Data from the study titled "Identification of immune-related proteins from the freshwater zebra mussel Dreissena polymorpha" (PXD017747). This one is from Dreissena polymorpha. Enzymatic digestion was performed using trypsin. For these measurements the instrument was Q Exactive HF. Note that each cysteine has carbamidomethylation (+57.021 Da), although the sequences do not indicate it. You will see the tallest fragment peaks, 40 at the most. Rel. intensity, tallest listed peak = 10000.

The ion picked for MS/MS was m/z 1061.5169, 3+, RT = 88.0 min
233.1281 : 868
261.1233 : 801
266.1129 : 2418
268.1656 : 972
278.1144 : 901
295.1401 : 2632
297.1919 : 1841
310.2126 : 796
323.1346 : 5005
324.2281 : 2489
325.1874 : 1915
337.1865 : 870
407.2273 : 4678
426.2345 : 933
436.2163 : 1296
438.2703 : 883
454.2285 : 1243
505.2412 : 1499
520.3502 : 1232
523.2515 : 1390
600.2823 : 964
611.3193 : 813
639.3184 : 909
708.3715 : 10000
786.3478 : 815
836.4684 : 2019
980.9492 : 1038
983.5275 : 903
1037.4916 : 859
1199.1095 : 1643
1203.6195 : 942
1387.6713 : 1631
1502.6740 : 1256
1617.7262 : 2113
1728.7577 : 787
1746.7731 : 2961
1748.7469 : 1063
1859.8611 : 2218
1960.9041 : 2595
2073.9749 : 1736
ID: EGPGLSMNPLLLTLEDDSD(-h2o)GYFKPGFPYK
Confidence: tentative, 60%
Not ruled out: EGPGLSMNPLLLTLEDDS(-h2o)DGYFKPGFPYK [doubtful, 25%]
The fragments leave the site open.
Measured neutral mass: 3181.529 Da
Ions assigned (first sequence):
- y3 +PYK, 407.2273
- y5 +GF, 611.3193
- y6 +P, 708.3715
- y7 +K, 836.4684
- y8 +F, 983.5275
- y10 +GY, 1203.6195
- y12 +SD(-h2o), 1387.6713
- y13 +D, 1502.6740
- y14 +D, 1617.7262
- y15 +E, 1746.7731
- y16 +L, 1859.8611
- y17 +T, 1960.9041
- y17^2, 980.9492
- y18 +L, 2073.9749
- y18^2, 1037.4916
- y21^2 +PLL, 1199.1095
- b5, 454.2285
- b8 +SMN, 786.3478
- y15-H2O, 1728.7577
- b3-H2O, 266.1129
- b4-H2O, 323.1346
- b5-H2O, 436.2163
- b6-H2O, 523.2515
- a5, 426.2345
- internal-PY-CO, 233.1281
- internal-PY, 261.1233
- internal-PGL, 268.1656
- internal-PLL, 324.2281
- internal-NPL, 325.1874
- internal-NPLL, 438.2703
- internal-PGLSMN, 600.2823